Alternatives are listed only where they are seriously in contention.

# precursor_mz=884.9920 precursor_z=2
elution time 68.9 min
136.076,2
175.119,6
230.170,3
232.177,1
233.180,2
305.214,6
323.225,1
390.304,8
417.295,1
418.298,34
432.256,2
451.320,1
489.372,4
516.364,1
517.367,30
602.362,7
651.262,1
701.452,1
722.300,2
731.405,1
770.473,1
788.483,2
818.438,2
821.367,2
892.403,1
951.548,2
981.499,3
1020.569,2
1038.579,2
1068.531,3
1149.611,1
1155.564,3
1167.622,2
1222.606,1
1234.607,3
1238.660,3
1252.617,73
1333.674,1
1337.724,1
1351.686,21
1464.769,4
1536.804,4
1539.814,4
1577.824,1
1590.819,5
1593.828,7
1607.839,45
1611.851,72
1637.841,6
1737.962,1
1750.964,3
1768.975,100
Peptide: [TMTpro]-LVPSSYSEAVASVR
Confidence in the match: 99%
PTMs: a TMTpro tag on the N-terminus; Theoretical neutral mass: 1767.9692 Da; Bond coverage: 11 of 13; From protein: Isoform XA of Plasma membrane calcium-transporting ATPase 4 (Atp2b4, Q64542-2); Protein positions: 1133-1146; Observed mass: 1767.969 Da; Order taken from the database: A11-V13
Fragment matches: 136.076 (immonium Y), 175.119 (y1), 305.214 (cleaved tag), 390.304 (a1), 418.298 (b1), 432.256 (y4), 489.372 (a2), 517.367 (b2), 602.362 (y6), 651.262 (int. PSSYSE), 701.452 (b4), 731.405 (y7), 770.473 (b5-H2O), 788.483 (b5), 818.438 (y8), 951.548 (b6), 981.499 (y9), 1020.569 (b7-H2O), 1038.579 (b7), 1068.531 (y10), 1149.611 (b8-H2O), 1155.564 (y11), 1167.622 (b8), 1234.607 (y12-H2O), 1238.660 (b9), 1252.617 (y12), 1333.674 (y13-H2O), 1337.724 (b10), 1351.686 (y13), 1768.975 (precursor)

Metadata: Species sampled: Rattus norvegicus. Conditions of this sample: material: hippocampus; time: aged (70 weeks old at start); tmt mix: ethanol gavage and water gavage rats; fraction: 6. The proteins were cleaved with trypsin. The instrument used was Q Exactive HF.